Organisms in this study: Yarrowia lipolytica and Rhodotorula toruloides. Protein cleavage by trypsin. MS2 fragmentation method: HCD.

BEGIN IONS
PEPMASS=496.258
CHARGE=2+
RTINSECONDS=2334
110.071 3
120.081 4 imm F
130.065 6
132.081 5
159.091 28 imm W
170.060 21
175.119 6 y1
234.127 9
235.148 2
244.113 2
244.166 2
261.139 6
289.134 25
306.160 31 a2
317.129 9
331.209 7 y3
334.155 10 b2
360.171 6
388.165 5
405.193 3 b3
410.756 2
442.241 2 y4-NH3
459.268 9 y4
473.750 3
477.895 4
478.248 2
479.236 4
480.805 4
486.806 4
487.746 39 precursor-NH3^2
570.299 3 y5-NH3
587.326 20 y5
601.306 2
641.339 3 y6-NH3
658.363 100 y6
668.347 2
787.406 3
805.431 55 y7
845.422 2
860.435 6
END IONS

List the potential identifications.
WFAQQGVR, high, 99%

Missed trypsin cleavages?
None.